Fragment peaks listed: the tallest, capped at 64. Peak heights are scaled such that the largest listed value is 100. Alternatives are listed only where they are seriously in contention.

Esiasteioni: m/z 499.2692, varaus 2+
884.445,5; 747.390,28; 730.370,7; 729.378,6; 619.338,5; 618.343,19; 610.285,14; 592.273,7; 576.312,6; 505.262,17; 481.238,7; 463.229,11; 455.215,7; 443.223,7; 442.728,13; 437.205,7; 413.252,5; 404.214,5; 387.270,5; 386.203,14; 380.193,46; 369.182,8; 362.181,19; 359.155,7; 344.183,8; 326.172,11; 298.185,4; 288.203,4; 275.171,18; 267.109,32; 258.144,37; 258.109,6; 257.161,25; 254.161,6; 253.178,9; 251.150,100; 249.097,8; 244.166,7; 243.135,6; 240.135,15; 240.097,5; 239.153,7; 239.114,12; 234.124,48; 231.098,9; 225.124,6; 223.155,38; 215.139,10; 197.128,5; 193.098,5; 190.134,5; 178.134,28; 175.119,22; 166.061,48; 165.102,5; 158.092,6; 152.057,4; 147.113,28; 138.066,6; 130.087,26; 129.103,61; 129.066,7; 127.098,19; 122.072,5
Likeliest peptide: LHEITEQK
How sure: weak, 50%
Lower-ranked matches: LHELTEQK [weak, 50%]
Neutral mass: 996.524 Da
Labelled peaks under the best match:
y(1)	147.11
y(2)	275.17
y(3)	404.21
y(4)	505.26
y(5)	618.34
y(6)	747.39
y(7)	884.45
y(7)++	442.73
b(2)	251.15
b(3)	380.19
y(1)-H2O	129.10
y(1)-NH3	130.09
y(2)-H2O	257.16
y(2)-NH3	258.14
y(3)-H2O	386.20
y(6)-H2O	729.38
y(6)-NH3	730.37
b(5)-H2O	576.31
a(2)	223.16
int IT-H2O	197.13
int IT	215.14
int EI-H2O	225.12
int TE	231.10
int HE-CO	239.11
int EQ-H2O	240.10
int EI	243.14
int HE-H2O	249.10
int EQ	258.11
int HE	267.11
int EIT-H2O	326.17
int EIT	344.18
int TEQ	359.16
int HEIT	481.24

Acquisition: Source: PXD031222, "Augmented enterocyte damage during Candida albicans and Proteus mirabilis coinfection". Organisms in this study: Candida albicans and Proteus mirabilis HI4320. Conditions of this sample: strain: HI4320; medium: KBM cell culture medium; treatment: none (unconditioned medium); time: 5 h. Peptides were produced with trypsin as the protease. The instrument used was Q Exactive HF.